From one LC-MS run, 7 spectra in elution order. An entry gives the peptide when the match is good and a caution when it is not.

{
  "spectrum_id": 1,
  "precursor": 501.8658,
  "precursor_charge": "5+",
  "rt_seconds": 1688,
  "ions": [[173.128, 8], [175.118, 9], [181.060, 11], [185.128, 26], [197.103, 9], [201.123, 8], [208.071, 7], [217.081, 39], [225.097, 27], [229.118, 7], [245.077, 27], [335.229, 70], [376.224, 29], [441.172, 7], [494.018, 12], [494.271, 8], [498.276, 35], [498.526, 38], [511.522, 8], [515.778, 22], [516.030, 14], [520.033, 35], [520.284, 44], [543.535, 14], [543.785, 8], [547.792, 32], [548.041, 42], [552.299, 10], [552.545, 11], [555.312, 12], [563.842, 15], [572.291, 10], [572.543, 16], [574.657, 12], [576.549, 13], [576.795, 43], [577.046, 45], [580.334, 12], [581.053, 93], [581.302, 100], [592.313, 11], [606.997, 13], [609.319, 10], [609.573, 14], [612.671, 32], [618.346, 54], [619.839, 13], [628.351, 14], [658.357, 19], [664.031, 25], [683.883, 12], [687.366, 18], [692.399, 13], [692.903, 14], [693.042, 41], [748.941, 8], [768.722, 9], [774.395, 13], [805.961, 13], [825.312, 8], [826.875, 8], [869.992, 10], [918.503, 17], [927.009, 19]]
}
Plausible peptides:
1) ALDESHNQNLKEWRDKLRPR	99%
Modified residues: none
Matched intensity: 30%
Measured neutral mass: 2504.293 Da
Marked peaks: 175.118 -> y1; 185.128 -> b2; 335.229 -> y5^2; 376.224 -> y8^3; 555.312 -> y8-17^2; 580.334 -> y13^3; 618.346 -> y14^3; 619.839 -> y9-17^2; 628.351 -> y9^2; 664.031 -> y15^3; 683.883 -> y10-17^2; 692.399 -> y10^2; 692.903 -> y10^2 M+1; 693.042 -> y16^3; 748.941 -> y11^2; 774.395 -> y18^3; 805.961 -> y12^2; 869.992 -> y13^2; 918.503 -> y14-17^2; 927.009 -> y14^2

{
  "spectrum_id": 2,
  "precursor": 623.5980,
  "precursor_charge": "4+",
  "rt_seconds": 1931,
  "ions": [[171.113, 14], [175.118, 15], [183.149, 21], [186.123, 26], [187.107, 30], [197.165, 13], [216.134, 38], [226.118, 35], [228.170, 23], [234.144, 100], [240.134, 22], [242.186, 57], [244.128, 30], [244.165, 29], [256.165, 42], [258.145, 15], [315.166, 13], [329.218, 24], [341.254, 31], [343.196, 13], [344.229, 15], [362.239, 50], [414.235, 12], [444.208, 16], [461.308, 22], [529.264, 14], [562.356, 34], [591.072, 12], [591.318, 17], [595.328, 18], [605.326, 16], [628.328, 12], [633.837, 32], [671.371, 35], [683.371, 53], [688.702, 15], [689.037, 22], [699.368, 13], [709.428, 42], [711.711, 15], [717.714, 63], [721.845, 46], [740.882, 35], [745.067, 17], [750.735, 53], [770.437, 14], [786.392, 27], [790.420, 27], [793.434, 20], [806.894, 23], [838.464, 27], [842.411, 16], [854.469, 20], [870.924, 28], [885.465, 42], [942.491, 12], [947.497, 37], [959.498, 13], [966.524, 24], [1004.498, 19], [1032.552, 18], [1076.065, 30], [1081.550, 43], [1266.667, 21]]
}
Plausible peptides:
1) IKVSGLGEKVDVGKDQEFTVKSK	99%
Modified residues: none
Matched intensity: 68%
Measured neutral mass: 2490.363 Da
Marked peaks: 171.113 -> int. GL; 186.123 -> int. GK; 187.107 -> int. VS; 216.134 -> y2-18; 228.170 -> int. KV; 234.144 -> y2; 240.134 -> int. EK-18; 242.186 -> b2; 244.128 -> int. KD; 258.145 -> int. EK; 315.166 -> int. GEK; 329.218 -> int. TVK; 341.254 -> b3; 343.196 -> int. KVD; 344.229 -> y3-18; 362.239 -> y3; 414.235 -> int. GEKV; 461.308 -> y4; 562.356 -> y5; 595.328 -> y22^4; 605.326 -> y10^2; 633.837 -> y11^2; 683.371 -> y12^2; 688.702 -> y19^3; 689.037 -> y19^3 M+1; 709.428 -> y6; 717.714 -> y20^3; 740.882 -> y13^2; 750.735 -> y21^3; 790.420 -> y14^2; 793.434 -> y22^3; 838.464 -> y7; 854.469 -> y15^2; 947.497 -> y17^2; 966.524 -> y8; 1032.552 -> y19^2; 1076.065 -> y20^2; 1081.550 -> y9; 1266.667 -> y11

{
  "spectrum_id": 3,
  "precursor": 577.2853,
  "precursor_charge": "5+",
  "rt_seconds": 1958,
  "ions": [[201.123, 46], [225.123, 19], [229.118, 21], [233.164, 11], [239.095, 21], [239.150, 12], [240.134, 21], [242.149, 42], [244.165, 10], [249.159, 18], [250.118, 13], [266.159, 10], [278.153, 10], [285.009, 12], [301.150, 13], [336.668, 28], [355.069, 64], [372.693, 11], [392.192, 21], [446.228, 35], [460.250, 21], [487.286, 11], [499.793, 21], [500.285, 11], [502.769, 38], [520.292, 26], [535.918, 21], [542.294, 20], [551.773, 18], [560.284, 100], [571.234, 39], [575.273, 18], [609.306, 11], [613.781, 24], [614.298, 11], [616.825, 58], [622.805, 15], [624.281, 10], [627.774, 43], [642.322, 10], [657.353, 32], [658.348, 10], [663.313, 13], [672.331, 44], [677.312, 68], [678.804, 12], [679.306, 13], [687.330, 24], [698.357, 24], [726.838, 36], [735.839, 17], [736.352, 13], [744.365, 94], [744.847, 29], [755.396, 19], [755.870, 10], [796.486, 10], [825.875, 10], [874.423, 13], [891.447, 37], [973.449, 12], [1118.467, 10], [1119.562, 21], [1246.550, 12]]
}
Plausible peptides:
1) IQKGDSKKDDEENYLDLFSHKNMK	99%
Modified residues: none
Matched intensity: 45%
Measured neutral mass: 2881.390 Da
Marked peaks: 201.123 -> int. LD-28; 225.123 -> b2-17; 229.118 -> int. LD; 242.149 -> b2; 266.159 -> int. HK; 278.153 -> y2; 301.150 -> int. KGD; 372.693 -> y6^2; 392.192 -> y3; 446.228 -> y7^2; 502.769 -> y8^2; 520.292 -> y4; 542.294 -> b5; 551.773 -> y9-17^2; 560.284 -> y9^2; 614.298 -> b11-17^2; 616.825 -> y10^2; 622.805 -> b11^2; 657.353 -> y5; 687.330 -> b12^2; 698.357 -> y11^2; 735.839 -> b13-17^2; 825.875 -> b14^2; 874.423 -> y7-17; 891.447 -> y7; 1119.562 -> y9

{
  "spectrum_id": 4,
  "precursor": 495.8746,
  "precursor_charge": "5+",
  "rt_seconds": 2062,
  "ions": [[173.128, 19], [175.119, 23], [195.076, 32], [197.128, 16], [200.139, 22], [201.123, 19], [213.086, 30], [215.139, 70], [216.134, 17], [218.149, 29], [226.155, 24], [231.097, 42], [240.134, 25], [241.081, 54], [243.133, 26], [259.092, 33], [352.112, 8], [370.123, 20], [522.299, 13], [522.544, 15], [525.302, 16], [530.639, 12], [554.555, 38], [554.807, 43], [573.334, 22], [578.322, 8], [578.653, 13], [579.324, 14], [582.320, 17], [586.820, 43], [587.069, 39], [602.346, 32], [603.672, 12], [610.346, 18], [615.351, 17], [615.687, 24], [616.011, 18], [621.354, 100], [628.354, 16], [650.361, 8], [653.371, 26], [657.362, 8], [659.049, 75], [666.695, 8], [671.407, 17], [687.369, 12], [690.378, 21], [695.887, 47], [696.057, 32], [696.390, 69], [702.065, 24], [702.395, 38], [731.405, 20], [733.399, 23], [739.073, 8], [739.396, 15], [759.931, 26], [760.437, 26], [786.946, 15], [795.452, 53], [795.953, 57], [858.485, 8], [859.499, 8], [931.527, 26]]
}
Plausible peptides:
1) IEEELGSKAKFAGRNFRNPLAK	90%
Modified residues: none
Matched intensity: 49%
Measured neutral mass: 2474.337 Da
Marked peaks: 200.139 -> y2-18; 201.123 -> y2-17; 215.139 -> a2; 218.149 -> y2; 243.133 -> b2; 525.302 -> y5-17; 530.639 -> y14^3; 573.334 -> y15^3; 578.322 -> y10-17^2; 602.346 -> y16^3; 621.354 -> y17^3; 659.049 -> y18^3; 687.369 -> y12-17^2; 695.887 -> y12^2; 696.390 -> y12^2 M+1; 702.065 -> y19^3; 702.395 -> y19^3 M+1; 759.931 -> y13^2; 760.437 -> y13^2 M+1; 786.946 -> y14-17^2; 795.452 -> y14^2; 795.953 -> y14^2 M+1; 859.499 -> y15^2; 931.527 -> y17^2

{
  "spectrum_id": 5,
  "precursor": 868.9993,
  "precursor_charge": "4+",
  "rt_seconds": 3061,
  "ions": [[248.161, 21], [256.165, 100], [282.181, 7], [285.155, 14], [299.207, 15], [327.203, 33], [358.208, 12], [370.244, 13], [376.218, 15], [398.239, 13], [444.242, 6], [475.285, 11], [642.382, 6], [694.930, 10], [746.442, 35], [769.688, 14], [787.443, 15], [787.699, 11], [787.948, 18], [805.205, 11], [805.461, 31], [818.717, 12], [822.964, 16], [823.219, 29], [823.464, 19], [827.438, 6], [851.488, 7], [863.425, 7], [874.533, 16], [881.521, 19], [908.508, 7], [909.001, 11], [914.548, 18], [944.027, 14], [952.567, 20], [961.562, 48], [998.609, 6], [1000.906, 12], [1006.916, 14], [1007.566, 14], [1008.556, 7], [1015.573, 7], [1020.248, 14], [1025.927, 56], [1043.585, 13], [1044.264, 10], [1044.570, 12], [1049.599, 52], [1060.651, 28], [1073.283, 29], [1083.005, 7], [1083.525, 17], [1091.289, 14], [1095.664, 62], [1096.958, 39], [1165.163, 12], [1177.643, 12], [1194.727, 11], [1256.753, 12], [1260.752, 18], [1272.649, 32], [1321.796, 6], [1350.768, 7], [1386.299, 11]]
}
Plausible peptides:
1) ALAAAGYDVEKNNSRIKLGLKSLVSKGTLVQTK	50%
2) ALAAAGYDVEKNNSRIKLGIKSLVSKGTLVQTK	50%
The sequence fits with Ile and with Leu.
Measured neutral mass: 3471.968 Da
Marked peaks for the leading candidate: 248.161 -> y2; 256.165 -> b3; 299.207 -> a4; 327.203 -> b4; 358.208 -> y3-18; 370.244 -> a5; 376.218 -> y3; 398.239 -> b5; 475.285 -> y4; 694.930 -> y13^2; 746.442 -> y7; 874.533 -> y8; 952.567 -> y26^3; 961.562 -> y9; 1006.916 -> y27^3; 1025.927 -> y28^3; 1049.599 -> y29^3; 1060.651 -> y10; 1073.283 -> y30^3; 1096.958 -> y31^3; 1256.753 -> y23^2; 1260.752 -> y12

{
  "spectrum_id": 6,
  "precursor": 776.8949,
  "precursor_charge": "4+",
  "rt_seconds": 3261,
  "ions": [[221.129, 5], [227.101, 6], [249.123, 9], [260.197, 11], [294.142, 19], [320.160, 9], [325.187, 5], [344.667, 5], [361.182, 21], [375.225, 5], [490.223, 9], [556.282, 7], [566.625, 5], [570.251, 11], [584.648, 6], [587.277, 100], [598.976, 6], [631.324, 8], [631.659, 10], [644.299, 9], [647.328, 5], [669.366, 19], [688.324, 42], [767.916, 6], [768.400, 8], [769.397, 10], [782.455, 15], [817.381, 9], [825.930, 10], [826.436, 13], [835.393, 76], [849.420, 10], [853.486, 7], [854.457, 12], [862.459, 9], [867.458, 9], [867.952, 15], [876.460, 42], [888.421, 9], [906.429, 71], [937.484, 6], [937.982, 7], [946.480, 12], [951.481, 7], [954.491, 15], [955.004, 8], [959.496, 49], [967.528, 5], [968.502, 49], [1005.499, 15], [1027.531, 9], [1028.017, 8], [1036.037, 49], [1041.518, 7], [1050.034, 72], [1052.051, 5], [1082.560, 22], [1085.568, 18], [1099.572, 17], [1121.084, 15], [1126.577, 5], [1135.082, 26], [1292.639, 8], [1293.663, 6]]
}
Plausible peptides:
1) NGRVEIIANDQGNRITPSYVAFTPEGER isolated at M+1	90%
Modified residues: none
Matched intensity: 74%
Measured neutral mass: 3103.550 Da (M+1 peak)
Marked peaks: 221.129 -> int. FT-28; 227.101 -> int. PE; 249.123 -> int. FT; 294.142 -> y5^2; 320.160 -> int. AFT; 344.667 -> y6^2; 361.182 -> y3; 490.223 -> y4; 556.282 -> b5; 570.251 -> y5-17; 584.648 -> b16^3; 587.277 -> y5; 669.366 -> b6; 688.324 -> y6; 769.397 -> b14^2; 782.455 -> b7; 817.381 -> y7-18; 825.930 -> b15^2; 826.436 -> b15^2 M+1; 835.393 -> y7; 853.486 -> b8; 867.458 -> b16-18^2; 867.952 -> b16-17^2; 876.460 -> b16^2; 888.421 -> y8-18; 906.429 -> y8; 959.496 -> b18-18^2; 967.528 -> b9; 968.502 -> b18^2; 1005.499 -> y9; 1041.518 -> b19-17^2; 1050.034 -> b19^2; 1082.560 -> b10; 1099.572 -> b20^2; 1126.577 -> b21-17^2; 1135.082 -> b21^2

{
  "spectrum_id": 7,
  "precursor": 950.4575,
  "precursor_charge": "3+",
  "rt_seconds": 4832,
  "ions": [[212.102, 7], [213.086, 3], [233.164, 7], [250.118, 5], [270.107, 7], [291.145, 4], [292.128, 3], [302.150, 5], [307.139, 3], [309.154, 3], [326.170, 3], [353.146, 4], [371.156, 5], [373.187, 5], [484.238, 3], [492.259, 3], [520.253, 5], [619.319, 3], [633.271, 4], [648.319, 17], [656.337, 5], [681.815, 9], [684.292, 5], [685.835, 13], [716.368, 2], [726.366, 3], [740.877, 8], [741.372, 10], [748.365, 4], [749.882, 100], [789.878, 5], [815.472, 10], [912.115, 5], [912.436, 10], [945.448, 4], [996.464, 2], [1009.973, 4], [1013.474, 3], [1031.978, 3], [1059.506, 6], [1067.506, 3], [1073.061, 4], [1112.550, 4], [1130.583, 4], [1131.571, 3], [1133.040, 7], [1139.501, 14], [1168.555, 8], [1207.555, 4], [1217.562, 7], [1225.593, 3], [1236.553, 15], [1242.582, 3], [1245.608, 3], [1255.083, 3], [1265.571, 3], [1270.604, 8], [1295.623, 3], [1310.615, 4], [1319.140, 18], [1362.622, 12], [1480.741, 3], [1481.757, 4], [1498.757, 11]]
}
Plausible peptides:
1) NPPGFAFVEFEDPRDAEDAVRGLDGK isolated at M+1	90%
Modified residues: none
Matched intensity: 57%
Measured neutral mass: 2848.351 Da (M+1 peak)
Marked peaks: 212.102 -> b2; 213.086 -> int. DP; 291.145 -> b3-18; 292.128 -> b3-17; 302.150 -> int. PGF; 309.154 -> b3; 373.187 -> int. PGFA; 520.253 -> int. PGFAF; 619.319 -> int. PGFAFV; 684.292 -> int. PRDAED; 740.877 -> y14-18^2; 741.372 -> y14-17^2; 749.882 -> y14^2; 815.472 -> y8; 945.448 -> y17^2; 1009.973 -> y18^2; 1059.506 -> y19^2; 1130.583 -> y11; 1133.040 -> y20^2; 1168.555 -> y21^2; 1217.562 -> b11-18; 1245.608 -> y12; 1270.604 -> y23^2; 1310.615 -> y24-17^2; 1319.140 -> y24^2; 1480.741 -> y14-18; 1481.757 -> y14-18 M+1; 1498.757 -> y14

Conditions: The sample originates from Homo sapiens. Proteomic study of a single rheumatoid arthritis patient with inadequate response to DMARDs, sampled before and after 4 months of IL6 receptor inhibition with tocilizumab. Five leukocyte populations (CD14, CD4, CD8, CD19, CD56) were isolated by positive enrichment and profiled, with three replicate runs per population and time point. The digest was prepared with trypsin. Fragmentation: HCD.